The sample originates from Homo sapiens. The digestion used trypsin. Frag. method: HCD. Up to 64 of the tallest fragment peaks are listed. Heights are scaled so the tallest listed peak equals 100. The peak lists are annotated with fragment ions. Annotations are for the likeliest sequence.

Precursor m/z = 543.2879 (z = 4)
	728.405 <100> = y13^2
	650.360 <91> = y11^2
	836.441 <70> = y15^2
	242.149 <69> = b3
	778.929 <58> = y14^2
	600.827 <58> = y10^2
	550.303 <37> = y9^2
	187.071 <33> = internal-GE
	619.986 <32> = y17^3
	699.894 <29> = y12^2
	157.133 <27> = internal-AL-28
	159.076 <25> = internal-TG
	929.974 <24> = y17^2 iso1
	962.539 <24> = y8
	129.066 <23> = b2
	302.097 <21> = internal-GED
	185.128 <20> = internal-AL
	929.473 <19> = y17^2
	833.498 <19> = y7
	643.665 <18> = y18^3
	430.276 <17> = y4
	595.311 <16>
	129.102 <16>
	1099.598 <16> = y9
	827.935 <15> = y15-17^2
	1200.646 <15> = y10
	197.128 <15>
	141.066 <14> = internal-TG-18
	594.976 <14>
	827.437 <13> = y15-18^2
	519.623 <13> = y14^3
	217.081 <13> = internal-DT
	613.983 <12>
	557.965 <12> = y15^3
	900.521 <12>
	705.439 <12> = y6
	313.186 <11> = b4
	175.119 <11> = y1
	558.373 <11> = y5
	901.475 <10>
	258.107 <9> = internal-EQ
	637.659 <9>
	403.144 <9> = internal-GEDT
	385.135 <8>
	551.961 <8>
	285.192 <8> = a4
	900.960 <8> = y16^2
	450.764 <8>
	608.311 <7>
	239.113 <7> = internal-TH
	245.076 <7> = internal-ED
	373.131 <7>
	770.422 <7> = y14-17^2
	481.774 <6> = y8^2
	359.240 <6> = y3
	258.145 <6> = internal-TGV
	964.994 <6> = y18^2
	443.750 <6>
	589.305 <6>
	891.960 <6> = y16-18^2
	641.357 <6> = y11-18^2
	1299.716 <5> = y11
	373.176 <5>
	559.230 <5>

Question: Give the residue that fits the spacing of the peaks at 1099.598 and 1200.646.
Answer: Observed difference: 101.048. Matching residue: threonine (T). Residue mass: 101.048.

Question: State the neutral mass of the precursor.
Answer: That works out to 2169.122 Da: (m/z − 1.00728) × 4.

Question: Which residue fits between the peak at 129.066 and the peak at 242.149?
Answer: The difference is 113.083, which corresponds to leucine or isoleucine (L/I), residue mass 113.084.

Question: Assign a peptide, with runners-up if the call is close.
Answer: GALAGEDTGVVTHEQFKAALR (high, 99%)

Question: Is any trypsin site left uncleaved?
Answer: Yes; the enzyme missed 1, after K17.

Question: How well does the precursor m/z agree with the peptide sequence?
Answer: The calculated value is m/z 543.2867, and the resulting error is +2.1 ppm.

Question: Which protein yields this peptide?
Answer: Serine/threonine-protein kinase PAK 6 (PAK6, Q9NQU5), residues 375 to 395.